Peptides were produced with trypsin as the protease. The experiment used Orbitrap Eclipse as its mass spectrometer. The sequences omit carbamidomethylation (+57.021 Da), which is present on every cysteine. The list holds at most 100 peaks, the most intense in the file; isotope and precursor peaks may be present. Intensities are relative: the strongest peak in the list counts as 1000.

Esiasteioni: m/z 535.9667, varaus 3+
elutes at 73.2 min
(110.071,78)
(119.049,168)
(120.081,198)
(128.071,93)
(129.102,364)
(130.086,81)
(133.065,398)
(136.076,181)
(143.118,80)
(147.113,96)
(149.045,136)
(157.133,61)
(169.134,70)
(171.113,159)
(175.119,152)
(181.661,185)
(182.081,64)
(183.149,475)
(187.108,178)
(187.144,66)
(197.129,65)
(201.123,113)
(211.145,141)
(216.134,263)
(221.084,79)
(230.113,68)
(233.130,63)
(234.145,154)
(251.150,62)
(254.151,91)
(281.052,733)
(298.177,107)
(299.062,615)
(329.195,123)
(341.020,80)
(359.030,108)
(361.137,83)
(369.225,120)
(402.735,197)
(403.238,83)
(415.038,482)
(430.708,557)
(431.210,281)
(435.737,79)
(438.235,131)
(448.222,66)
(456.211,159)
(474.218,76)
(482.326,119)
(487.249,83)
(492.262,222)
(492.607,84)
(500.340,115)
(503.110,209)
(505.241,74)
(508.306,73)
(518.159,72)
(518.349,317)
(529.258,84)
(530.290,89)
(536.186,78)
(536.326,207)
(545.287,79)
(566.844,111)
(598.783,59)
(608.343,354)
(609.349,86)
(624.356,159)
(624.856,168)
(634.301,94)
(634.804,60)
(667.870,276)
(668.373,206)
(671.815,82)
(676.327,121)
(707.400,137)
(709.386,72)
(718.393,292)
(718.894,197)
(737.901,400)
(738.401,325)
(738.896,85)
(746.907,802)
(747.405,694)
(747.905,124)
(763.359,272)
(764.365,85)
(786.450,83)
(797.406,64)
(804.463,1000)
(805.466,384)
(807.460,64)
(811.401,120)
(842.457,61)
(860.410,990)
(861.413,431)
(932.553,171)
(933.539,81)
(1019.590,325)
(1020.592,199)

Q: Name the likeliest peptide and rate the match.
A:
* LGTSDISKPVGLGFSK: 99%

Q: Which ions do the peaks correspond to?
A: 120.081 imm F, 129.102 y1-H2O, 130.086 y1-NH3, 143.118 a2, 147.113 y1, 171.113 b2, 216.134 y2-H2O, 234.145 y2, 254.151 b3-H2O, 361.137 internal-GTSD, 402.735 y8++, 403.238 y8++ isotope, 438.235 y4, 456.211 b5-H2O, 474.218 b5, 530.290 precursor-NH3+++, 566.844 y11++, 608.343 y6, 609.349 y6 isotope, 624.356 y12++, 624.856 y12++ isotope, 667.870 y13++, 668.373 y13++ isotope, 707.400 y7, 709.386 y14-H2O++, 718.393 y14++, 718.894 y14++ isotope, 737.901 y15-H2O++, 738.401 y15-H2O++ isotope, 738.896 y15-H2O++ 2nd isotope, 746.907 y15++, 747.405 y15++ isotope, 747.905 y15++ 2nd isotope, 786.450 y8-H2O, 804.463 y8, 805.466 y8 isotope, 932.553 y9, 1019.590 y10, 1020.592 y10 isotope

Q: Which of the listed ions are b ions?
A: b2 and b5.

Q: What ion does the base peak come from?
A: The signal at m/z 804.463 corresponds to y8, namely the last 8 residues (PVGLGFSK), charge 1+.